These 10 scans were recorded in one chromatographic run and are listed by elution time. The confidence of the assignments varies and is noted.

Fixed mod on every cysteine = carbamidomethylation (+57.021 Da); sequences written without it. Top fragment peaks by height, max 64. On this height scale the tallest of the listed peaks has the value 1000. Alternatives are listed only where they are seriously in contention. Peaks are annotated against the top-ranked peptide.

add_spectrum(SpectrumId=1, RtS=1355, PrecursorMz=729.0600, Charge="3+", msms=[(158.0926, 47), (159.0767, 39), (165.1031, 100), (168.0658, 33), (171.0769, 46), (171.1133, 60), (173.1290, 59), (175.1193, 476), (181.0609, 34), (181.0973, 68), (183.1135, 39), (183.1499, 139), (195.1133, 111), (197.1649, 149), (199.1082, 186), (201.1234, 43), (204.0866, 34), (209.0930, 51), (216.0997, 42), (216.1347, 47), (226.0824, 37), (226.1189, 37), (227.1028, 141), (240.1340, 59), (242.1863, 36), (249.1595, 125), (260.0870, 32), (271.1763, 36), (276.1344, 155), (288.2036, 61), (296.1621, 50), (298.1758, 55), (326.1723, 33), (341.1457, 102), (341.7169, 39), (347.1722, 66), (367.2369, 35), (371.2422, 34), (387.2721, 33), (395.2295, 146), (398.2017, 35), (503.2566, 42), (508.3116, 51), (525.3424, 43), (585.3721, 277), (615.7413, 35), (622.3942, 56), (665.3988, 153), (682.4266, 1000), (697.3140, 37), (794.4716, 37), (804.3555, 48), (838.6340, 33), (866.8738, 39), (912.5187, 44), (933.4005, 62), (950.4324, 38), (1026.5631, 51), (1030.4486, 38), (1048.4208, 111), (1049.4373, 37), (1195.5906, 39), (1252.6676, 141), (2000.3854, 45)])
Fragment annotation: 175.12 y1, 288.20 y2, 387.27 y3, 585.37 y5, 682.43 y6, 341.72 y6(2+), 912.52 y8, 1026.56 y9, 1252.67 y11, 242.19 b2, 158.09 y1-NH3, 271.18 y2-NH3, 665.40 y6-NH3, 371.24 b3-H2O, 159.08 int. AS, 171.11 int. PT-CO, 173.13 int. TV-CO, 181.10 int. PT-H2O, 183.11 int. TV-H2O, 195.11 int. PP, 199.11 int. PT, 201.12 int. TV, 209.09 int. EP-H2O, 216.10 int. NT, 216.13 int. SK, 227.10 int. EP, 276.13 int. FQ, 296.16 int. PPT, 298.18 int. PTV, 341.15 int. PEN, 347.17 int. FQA, 395.23 int. PPTV, 508.31 int. PPTVI
Leading candidate: KIFQASKEPENTEPPTVIR via the M+1 peak
Reliability: high, 85%

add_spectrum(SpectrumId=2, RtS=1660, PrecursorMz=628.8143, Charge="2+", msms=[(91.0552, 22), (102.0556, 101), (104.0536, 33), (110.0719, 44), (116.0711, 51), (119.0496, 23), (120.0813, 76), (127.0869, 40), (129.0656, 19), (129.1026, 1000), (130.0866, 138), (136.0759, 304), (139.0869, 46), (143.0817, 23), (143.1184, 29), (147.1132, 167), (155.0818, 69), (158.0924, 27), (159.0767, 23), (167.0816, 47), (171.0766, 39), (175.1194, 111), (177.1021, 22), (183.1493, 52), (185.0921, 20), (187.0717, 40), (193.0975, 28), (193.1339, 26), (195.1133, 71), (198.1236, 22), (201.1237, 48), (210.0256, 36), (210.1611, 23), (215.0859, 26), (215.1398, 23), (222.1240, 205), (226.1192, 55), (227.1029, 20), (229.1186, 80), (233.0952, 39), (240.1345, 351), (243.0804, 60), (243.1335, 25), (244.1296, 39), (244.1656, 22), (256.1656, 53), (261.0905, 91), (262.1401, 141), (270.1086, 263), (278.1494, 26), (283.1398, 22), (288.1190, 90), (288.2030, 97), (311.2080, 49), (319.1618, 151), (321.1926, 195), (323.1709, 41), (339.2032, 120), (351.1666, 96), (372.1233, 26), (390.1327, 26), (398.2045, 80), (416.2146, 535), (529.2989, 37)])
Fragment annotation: 147.11 y1, 262.14 y2, 319.16 y3, 416.21 y4, 529.30 y5, 240.13 b2, 339.20 b3, 129.10 y1-H2O, 130.09 y1-NH3, 244.13 y2-H2O, 398.20 y4-H2O, 222.12 b2-H2O, 321.19 b3-H2O, 311.21 a3, 270.11 int. PGD, 372.12 int. EME-H2O, 390.13 int. EME, 102.06 immonium E, 104.05 immonium M
Leading candidate: [Gln->pyro-Glu]-QKVEMELPGDK
Reliability: very high, 99%

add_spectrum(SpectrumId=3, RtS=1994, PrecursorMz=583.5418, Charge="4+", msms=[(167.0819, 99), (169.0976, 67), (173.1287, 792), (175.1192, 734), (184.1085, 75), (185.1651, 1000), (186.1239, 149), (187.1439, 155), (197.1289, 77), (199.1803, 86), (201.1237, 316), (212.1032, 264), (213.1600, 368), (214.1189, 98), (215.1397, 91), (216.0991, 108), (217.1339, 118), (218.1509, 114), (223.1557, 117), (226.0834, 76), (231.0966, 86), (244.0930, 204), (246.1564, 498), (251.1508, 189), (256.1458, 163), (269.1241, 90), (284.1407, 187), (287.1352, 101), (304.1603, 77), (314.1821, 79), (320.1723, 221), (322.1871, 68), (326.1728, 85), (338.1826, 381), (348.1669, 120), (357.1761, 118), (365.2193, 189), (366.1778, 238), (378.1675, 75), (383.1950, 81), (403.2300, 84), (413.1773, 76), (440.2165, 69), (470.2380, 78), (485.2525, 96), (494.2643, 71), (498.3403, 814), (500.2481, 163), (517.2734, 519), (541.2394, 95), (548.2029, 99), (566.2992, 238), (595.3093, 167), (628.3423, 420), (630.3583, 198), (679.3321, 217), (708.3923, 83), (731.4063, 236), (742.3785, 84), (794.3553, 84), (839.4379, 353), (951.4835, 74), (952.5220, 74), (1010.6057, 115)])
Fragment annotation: 175.12 y1, 304.16 y2, 403.23 y3, 517.27 y4, 630.36 y5, 731.41 y6, 201.12 b2, 338.18 b3, 566.30 b5, 287.14 y2-NH3, 500.25 y4-NH3, 320.17 b3-H2O, 217.13 b4-H2O(2+), 173.13 a2, 326.17 int. LDP, 366.18 int. HLD, 470.24 int. PPFQ
Leading candidate: SLHLDPEN[Deamidated]HSPPFQTINVER
Reliability: low, 50%
Other possibilities: SLHLDPENHSPPFQ[Deamidated]TINVER, very low, 35%; SLHLDPENHSPPFQTINVER via the M+1 peak, very low, 5%

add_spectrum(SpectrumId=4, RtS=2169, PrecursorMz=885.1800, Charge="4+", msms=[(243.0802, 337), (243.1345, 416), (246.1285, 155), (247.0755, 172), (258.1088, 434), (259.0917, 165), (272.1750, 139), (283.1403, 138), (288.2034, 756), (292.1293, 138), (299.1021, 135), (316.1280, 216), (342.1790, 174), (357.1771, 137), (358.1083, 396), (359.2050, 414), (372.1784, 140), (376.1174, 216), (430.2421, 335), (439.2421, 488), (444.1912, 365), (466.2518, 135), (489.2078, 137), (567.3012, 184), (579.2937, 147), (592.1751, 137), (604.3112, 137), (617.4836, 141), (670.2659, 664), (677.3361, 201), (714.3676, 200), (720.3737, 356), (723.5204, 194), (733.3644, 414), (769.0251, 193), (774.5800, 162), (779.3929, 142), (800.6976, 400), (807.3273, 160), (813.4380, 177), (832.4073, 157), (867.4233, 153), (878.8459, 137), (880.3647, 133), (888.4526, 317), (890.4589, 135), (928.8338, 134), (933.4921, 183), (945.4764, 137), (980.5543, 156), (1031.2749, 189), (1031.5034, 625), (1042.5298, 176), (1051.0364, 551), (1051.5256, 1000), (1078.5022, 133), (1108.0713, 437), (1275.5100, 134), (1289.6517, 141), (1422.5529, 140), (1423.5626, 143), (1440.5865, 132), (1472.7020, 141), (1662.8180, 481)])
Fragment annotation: 359.21 y3, 430.24 y4, 567.30 y5, 714.37 y6, 813.44 y7, 1031.50 y9, 1662.82 y16, 1051.04 y21(2+), 342.18 y3-NH3, 283.14 int. PAGG, 439.24 int. PAGGR
Leading candidate: LDSTSGGYWEQ[Deamidated]VIPAGGRPPAATGHSMVFHAPSR
Reliability: low, 45%
Other possibilities: LDSTSGGYWEQVIPAGGRPPAATGHSMVFHAPSR via the M+1 peak, very low, 10%
A deamidated peptide is hard to tell from a heavier isotope of the unmodified one.

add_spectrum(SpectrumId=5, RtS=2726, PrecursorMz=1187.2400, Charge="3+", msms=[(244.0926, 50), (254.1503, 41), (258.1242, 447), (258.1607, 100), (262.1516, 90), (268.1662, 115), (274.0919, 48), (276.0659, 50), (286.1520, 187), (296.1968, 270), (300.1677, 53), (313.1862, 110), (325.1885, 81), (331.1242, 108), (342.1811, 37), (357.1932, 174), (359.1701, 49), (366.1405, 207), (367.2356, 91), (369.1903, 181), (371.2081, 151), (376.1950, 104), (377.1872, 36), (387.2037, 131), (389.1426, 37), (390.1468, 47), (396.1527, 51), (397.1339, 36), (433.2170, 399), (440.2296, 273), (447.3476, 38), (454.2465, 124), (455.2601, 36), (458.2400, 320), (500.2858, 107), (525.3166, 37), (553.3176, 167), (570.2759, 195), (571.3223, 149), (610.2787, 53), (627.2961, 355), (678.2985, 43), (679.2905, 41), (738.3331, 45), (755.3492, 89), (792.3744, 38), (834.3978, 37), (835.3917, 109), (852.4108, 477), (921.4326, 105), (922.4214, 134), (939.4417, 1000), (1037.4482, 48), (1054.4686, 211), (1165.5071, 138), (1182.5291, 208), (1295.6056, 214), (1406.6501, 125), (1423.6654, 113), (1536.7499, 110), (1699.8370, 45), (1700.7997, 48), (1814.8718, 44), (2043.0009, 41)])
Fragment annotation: 262.15 y2, 376.20 y3, 433.22 y4, 570.28 y5, 627.30 y6, 755.35 y7, 852.41 y8, 939.44 y9, 1054.47 y10, 1182.53 y11, 1295.61 y12, 1423.67 y13, 1536.75 y14, 1699.84 y15, 500.29 b4, 571.32 b5, 359.17 y3-NH3, 610.28 y6-NH3, 738.33 y7-NH3, 834.40 y8-H2O, 835.39 y8-NH3, 921.43 y9-H2O, 922.42 y9-NH3, 1037.45 y10-NH3, 1165.51 y11-NH3, 1406.65 y13-NH3, 296.20 b3-H2O, 553.32 b5-H2O, 244.09 int. QD, 258.12 int. WA, 276.07 int. DC, 313.19 int. ALQ, 331.12 int. SQD, 357.19 int. VWA, 369.19 int. TVW-H2O, 371.21 int. WAL, 387.20 int. TVW, 390.15 int. CTQ, 458.24 int. TVWA
Leading candidate: ITVWALQLTSQDCTQNYLQLQDSPQGHGNSR via the M+1 peak
Reliability: moderate, 65%
Other possibilities: ITVWALQLTSQDCTQN[Deamidated]YLQLQDSPQGHGNSR, very low, 15%

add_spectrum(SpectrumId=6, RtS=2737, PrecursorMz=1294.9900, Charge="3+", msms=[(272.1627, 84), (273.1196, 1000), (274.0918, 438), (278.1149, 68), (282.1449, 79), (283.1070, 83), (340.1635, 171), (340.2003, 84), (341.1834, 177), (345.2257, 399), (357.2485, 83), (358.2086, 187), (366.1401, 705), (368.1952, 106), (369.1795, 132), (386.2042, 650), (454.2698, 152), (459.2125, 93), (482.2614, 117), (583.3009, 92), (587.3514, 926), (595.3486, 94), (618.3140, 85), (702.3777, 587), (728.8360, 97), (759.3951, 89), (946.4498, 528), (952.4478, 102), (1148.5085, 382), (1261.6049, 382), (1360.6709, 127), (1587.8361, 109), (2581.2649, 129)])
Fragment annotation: 345.23 y3, 587.35 y5, 702.38 y6, 946.45 y8, 1148.51 y10, 1261.60 y11, 1360.67 y12, 273.12 b3, 386.20 b4, 368.20 b4-H2O, 369.18 b4-NH3, 482.26 b5-NH3, 595.35 b6-NH3, 358.21 a4, 272.16 int. TGL, 340.16 int. PQN
Leading candidate: NTGLILYEGQSRPLTGPAGSGPQNLVISDEDDLEAVR via the M+1 peak
Reliability: moderate, 70%
Other possibilities: NTGLILYEGQSRPLTGPAGSGPQN[Deamidated]LVISDEDDLEAVR, very low, 10%; NTGLILYEGQSRPLTGPAGSGPQ[Deamidated]NLVISDEDDLEAVR, very low, 5%; NTGLILYEGQ[Deamidated]SRPLTGPAGSGPQNLVISDEDDLEAVR, very low, 5%

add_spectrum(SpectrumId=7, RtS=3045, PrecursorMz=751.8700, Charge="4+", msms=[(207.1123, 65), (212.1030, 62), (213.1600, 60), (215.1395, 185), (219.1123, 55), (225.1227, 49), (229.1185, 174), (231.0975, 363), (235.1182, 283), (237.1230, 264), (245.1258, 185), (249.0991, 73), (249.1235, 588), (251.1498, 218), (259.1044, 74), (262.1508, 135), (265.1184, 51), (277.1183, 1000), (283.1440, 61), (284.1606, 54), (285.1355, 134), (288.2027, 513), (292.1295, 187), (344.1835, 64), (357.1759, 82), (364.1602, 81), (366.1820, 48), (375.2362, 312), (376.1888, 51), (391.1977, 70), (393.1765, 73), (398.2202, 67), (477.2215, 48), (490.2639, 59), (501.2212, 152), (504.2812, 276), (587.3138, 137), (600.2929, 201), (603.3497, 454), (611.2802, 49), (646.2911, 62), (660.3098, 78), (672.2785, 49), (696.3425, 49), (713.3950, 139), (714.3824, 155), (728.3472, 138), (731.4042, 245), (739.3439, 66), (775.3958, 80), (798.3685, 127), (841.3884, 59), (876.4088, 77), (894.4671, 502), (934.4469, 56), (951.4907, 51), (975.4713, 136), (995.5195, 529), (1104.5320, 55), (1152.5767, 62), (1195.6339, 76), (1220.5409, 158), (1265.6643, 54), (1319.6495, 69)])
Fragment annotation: 262.15 y2, 375.24 y3, 504.28 y4, 603.35 y5, 731.40 y6, 894.47 y7, 995.52 y8, 1195.63 y10, 277.12 b2, 376.19 b3, 739.34 b6, 876.41 b7, 975.47 b8, 798.37 b14(2+), 245.13 y2-NH3, 713.40 y6-H2O, 714.38 y6-NH3, 259.10 b2-H2O, 660.31 b11-H2O(2+), 249.12 a2, 215.14 int. LT, 229.12 int. EV, 235.12 int. PH, 237.12 int. TY-CO, 265.12 int. TY, 292.13 int. YQ, 357.18 int. QVE, 364.16 int. PHE, 391.20 int. YQV, 393.18 int. TYQ, 501.22 int. PHEH, 600.29 int. PHEHV, 728.35 int. PHEHVQ
Leading candidate: FEVPHEHVQSFSGNAAASLTYQVEISR via the M+1 peak
Reliability: high, 85%

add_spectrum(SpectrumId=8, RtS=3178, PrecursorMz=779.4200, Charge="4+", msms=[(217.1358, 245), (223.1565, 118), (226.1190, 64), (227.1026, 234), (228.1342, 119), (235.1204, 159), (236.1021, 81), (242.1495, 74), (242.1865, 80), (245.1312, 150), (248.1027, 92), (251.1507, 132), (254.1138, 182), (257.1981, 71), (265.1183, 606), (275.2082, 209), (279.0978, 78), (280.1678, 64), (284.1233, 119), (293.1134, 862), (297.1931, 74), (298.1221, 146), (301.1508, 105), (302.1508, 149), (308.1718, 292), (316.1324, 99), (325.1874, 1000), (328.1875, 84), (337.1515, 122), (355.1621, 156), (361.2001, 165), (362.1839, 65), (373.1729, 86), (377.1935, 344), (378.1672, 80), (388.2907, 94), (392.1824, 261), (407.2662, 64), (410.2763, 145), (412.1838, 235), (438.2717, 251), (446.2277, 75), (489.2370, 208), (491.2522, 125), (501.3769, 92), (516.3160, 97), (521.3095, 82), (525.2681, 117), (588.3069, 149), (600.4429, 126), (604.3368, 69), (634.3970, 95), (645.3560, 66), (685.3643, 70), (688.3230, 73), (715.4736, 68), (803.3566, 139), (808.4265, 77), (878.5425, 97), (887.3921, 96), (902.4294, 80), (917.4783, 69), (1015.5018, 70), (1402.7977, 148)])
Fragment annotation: 275.21 y2, 388.29 y3, 501.38 y4, 600.44 y5, 715.47 y6, 878.54 y7, 1402.80 y12, 293.11 b2, 392.18 b3, 489.24 b4, 588.31 b5, 685.36 b6, 257.20 y2-H2O, 265.12 a2, 284.12 int. PEG, 298.12 int. PSM-H2O, 316.13 int. PSM, 325.19 int. PLN, 328.19 int. DVL, 373.17 int. PSST, 378.17 int. YDV, 407.27 int. PVPL, 412.18 int. PEGQ, 438.27 int. PLNI, 491.25 int. LYDV, 521.31 int. PVPLN, 525.27 int. PEGQL, 634.40 int. PVPLNI
Leading candidate: YEVPVPLNIPSMPSSTPEGQLYDVLIKK
Reliability: high, 90%

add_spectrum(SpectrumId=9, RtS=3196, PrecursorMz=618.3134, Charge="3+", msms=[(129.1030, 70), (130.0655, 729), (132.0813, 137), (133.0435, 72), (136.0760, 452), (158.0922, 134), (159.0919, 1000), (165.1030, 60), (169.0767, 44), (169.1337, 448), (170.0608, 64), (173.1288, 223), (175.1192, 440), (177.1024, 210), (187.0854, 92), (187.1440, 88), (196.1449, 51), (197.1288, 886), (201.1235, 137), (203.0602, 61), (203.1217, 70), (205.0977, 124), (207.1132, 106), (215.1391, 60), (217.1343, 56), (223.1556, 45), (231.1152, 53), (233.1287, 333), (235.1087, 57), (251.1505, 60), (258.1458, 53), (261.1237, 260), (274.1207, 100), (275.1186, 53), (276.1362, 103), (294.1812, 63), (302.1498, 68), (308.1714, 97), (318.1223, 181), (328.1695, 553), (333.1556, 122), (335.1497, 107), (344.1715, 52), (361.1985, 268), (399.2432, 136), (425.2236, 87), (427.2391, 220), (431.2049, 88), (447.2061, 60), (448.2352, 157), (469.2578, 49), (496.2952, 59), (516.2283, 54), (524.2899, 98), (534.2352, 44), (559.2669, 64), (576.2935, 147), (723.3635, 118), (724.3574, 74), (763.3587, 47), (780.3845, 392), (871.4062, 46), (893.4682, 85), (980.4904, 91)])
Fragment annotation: 175.12 y1, 335.15 y2, 448.24 y3, 576.29 y4, 723.36 y5, 780.38 y6, 893.47 y7, 197.13 b2, 328.17 b3, 427.24 b4, 524.29 b5, 158.09 y1-NH3, 318.12 y2-NH3, 431.20 y3-NH3, 559.27 y4-NH3, 763.36 y6-NH3, 169.13 a2, 399.24 a4, 496.30 a5, 173.13 int. SL-CO, 177.10 int. GF-CO, 201.12 int. SL, 203.12 int. VM-CO, 205.10 int. GF, 231.12 int. VM, 233.13 int. PY-CO, 258.15 int. SLG, 261.12 int. PY, 274.12 int. WS, 276.14 int. FQ, 333.16 int. GFQ, 447.21 int. PYW, 534.24 int. PYWS, 133.04 immonium C(cam), 136.08 immonium Y, 159.09 immonium W
Leading candidate: PVMVPYWSLGFQLCR
Reliability: very high, 99%

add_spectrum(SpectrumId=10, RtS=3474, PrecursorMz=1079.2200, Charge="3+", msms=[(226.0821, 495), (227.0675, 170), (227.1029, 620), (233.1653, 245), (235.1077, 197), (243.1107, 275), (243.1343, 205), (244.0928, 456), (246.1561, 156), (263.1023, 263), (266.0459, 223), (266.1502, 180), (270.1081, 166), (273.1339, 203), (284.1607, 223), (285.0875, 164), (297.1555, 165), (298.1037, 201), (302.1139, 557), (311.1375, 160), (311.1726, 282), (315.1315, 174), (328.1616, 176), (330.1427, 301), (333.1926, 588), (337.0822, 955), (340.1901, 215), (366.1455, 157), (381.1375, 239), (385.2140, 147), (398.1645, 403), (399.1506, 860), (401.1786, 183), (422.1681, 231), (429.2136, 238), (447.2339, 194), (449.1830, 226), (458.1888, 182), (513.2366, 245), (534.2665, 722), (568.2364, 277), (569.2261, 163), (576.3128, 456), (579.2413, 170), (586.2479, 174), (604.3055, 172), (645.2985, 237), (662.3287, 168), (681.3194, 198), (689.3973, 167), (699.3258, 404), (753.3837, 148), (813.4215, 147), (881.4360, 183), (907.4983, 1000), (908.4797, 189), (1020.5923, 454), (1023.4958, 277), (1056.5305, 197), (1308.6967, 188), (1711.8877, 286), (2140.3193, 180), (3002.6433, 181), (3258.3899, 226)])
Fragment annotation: 333.19 y2, 447.23 y3, 534.27 y4, 662.33 y5, 908.48 y7, 1023.50 y8, 244.09 b2, 315.13 b3, 645.30 y5-NH3, 226.08 b2-H2O, 227.07 b2-NH3, 298.10 b3-NH3, 398.16 b4-H2O, 399.15 b4-NH3, 586.25 b6-H2O, 699.33 b7-H2O, 243.11 int. GQG, 328.16 int. NNV, 330.14 int. TNN, 429.21 int. TNNV, 449.18 int. WDF
Leading candidate: QDATSTIISITNNVIGQGLVWDFVQSNWK via the M+1 peak
Reliability: low, 60%
Other possibilities: QDATSTIISITNN[Deamidated]VIGQGLVWDFVQSNWK, very low, 10%; QDATSTIISITN[Deamidated]NVIGQGLVWDFVQSNWK, very low, 10%; QDATSTIISITNNVIGQ[Deamidated]GLVWDFVQSNWK, very low, 5%

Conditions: The biological material was derived from Homo sapiens. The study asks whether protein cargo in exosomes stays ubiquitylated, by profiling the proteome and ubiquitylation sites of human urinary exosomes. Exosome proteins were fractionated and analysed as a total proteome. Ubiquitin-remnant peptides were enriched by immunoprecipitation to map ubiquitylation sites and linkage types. Sample details: material: urinary exosomes. For digestion, trypsin was used. Fragmentation used: HCD.